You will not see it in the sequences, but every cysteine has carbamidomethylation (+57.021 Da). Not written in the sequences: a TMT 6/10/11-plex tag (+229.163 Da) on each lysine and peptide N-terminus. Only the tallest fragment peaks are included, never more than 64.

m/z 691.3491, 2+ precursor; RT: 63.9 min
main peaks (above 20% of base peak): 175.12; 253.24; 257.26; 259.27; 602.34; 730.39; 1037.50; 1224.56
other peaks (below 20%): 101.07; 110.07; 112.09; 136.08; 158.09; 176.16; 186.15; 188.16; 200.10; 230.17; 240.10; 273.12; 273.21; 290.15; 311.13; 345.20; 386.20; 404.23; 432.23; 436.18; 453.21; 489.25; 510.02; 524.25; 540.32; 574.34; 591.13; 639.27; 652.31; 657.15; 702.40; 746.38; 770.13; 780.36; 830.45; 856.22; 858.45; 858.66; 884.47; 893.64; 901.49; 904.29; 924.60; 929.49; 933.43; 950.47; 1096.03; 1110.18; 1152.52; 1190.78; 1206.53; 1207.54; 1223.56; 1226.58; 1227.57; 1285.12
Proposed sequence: DSGIQQAYDR
ID confidence: secure, 99%
Runners-up: none
Explained intensity: 44%
Cleavages seen: 9 of 9
Source protein: Guanine nucleotide-binding protein subunit alpha-12 (MGAL_10B068275, A0A8B6F720)
Position in protein: 139-148
Protein's organism: Mytilus galloprovincialis
Observed mass: 1380.684 Da
Residues whose order the peaks leave open: none
Peak identities:
y1 175.12
y2 290.15
y3 453.21
y4 524.25
y5 652.31
y6 780.36
y8 950.47
y9 1037.50
b1 345.20
b2 432.23
b3 489.25
b4 602.34
b5 730.39
b6 858.45
b7 929.49
y1-NH3 158.09
y2-NH3 273.12
y3-NH3 436.18
a2 404.23
a4 574.34
a5 702.40
a6 830.45
a7 901.49
Q immonium 101.07
R-NH3 immonium 112.09
Y immonium 136.08
intact tag 230.17

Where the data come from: Derived from Mytilus galloprovincialis. Sample details: run type: fraction series; material: gills; mixed conditions: control, solvent control (acetone) and TDCPP 10 µg/L at 7 and 28 days; extract: high pH reversed-phase peptide fraction; fraction: fraction 1. The enzyme used for digestion was trypsin. The instrument used was LTQ Orbitrap Elite.